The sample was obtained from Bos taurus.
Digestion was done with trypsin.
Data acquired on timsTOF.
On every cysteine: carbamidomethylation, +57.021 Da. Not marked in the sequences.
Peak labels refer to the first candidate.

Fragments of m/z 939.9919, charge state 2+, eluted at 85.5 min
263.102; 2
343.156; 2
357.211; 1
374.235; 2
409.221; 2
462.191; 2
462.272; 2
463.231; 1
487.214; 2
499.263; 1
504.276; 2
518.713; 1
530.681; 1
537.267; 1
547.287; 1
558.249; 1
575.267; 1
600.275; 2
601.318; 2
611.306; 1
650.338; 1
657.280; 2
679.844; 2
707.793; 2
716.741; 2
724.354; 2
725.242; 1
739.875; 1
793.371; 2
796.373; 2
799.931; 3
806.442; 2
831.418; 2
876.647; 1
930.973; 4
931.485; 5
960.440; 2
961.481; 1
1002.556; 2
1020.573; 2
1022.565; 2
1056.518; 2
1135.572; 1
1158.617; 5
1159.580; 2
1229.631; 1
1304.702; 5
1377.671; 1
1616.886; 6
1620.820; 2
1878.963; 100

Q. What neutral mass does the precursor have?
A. 1877.969 Da [(m/z − 1.00728) × 2].

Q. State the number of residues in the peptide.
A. Residue count: 16.

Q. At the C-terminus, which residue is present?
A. Lysine (K)

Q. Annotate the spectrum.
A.
* 263.102 = b2
* 357.211 = y3-NH3
* 374.235 = y3
* 409.221 = int(HTIG)
* 462.191 = b4
* 499.263 = int(LFHT)
* 504.276 = y4-NH3
* 537.267 = b9++
* 558.249 = b5-NH3
* 679.844 = b12++
* 799.931 = y14-H2O++
* 806.442 = y7
* 930.973 = prec-H2O++
* 931.485 = prec-NH3++
* 960.440 = b8
* 1002.556 = y9-H2O
* 1020.573 = y9
* 1056.518 = b9-NH3
* 1229.631 = b11
* 1304.702 = y11
* 1616.886 = y14
* 1878.963 = prec

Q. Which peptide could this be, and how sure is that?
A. FDAQLFHTIGVEFLNK
Reliability: very high

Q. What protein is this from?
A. small monomeric GTPase (RAB9A, Q08DW1), residues 32 to 47.